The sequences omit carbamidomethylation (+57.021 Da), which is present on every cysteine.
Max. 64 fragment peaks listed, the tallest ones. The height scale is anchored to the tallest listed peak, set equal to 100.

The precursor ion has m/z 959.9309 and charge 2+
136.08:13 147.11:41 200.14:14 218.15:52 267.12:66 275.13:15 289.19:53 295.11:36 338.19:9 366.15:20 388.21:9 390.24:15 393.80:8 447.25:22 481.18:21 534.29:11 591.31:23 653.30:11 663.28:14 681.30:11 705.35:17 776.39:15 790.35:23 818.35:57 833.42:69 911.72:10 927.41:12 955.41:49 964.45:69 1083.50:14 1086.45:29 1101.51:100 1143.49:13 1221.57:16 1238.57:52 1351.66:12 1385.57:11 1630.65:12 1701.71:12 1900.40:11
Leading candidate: MYADSIHHMGANGSGTAAK
Match confidence: 99%
Molecular formula: C79H123N25O27S2 | Theoretical neutral mass: 1917.8462 Da | Mass error: +0.6 ppm | Bond coverage: 17 of 18 | Taxon: Leishmania tarentolae
Fragment ions: [(1101.51, "y12"), (964.45, "y11"), (833.42, "y10"), (267.12, "a2"), (818.35, "b7"), (289.19, "y3"), (218.15, "y2"), (1238.57, "y13"), (955.41, "b8"), (147.11, "y1"), (295.11, "b2"), (1086.45, "b9"), (790.35, "a7"), (591.31, "y7"), (447.25, "y5"), (481.18, "b4"), (366.15, "b3"), (705.35, "y8"), (275.13, "internal-HH"), (776.39, "y9"), (390.24, "y4"), (200.14, "y2-H2O"), (663.28, "b6-H2O"), (1083.50, "y12-H2O"), (136.08, "immonium Y"), (1351.66, "y14"), (1630.65, "b16"), (1701.71, "b17"), (653.30, "a6"), (681.30, "b6"), (1385.57, "b13"), (534.29, "y6"), (388.21, "internal-IHH"), (338.19, "internal-SIH")]

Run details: The study covers Leishmania tarentolae and Trypanosoma cruzi cruzi. Digestion protease: trypsin. MS/MS on Q Exactive, fragmentation by HCD.